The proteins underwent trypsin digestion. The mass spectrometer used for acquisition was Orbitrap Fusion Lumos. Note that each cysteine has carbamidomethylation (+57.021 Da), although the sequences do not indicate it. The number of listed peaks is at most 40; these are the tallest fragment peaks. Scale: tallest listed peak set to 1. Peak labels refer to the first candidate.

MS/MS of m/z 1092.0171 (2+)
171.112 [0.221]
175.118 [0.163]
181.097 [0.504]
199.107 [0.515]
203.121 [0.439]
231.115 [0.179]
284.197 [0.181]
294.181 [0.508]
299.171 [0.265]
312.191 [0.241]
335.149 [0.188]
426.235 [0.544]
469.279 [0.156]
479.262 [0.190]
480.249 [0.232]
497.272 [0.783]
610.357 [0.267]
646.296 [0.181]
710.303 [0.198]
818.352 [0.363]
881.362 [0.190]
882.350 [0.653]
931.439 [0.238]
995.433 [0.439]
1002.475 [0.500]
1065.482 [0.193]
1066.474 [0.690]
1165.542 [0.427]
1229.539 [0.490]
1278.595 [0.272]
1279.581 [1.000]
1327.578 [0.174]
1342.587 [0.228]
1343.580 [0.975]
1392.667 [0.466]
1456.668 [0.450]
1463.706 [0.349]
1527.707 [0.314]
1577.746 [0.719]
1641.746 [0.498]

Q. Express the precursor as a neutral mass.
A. 2182.020 Da, calculated as (m/z − 1.00728) × 2.

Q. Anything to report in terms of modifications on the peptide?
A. Yes (deamidation on N14 and oxidation on M16).

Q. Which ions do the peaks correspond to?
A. 175.118 y1, 203.121 a2, 231.115 b2, 294.181 int PTI-H2O, 299.171 int INA, 312.191 int PTI, 335.149 y2, 426.235 int PTIN, 497.272 int PTINA, 610.357 int PTINAI, 710.303 y5, 818.352 y7-CH4SO, 882.350 y7, 931.439 y8-CH4SO, 995.433 y8, 1002.475 y9-CH4SO, 1066.474 y9, 1165.542 y10-CH4SO, 1229.539 y10, 1279.581 y11-CH4SO, 1343.580 y11, 1392.667 y12-CH4SO, 1456.668 y12, 1463.706 y13-CH4SO, 1527.707 y13, 1577.746 y14-CH4SO, 1641.746 y14

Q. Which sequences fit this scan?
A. MVPTINAINYALGN[Deamidated]EM[Oxidation]VCR
Estimated confidence: confident, 98%

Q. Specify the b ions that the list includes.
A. b2.

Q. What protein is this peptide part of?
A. RPE-retinal G protein-coupled receptor (RGR, P47804), residues 256 to 274.

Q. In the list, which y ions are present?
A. y1, y2, y5, y7, y8, y9, y10, y11, y12, y13 and y14.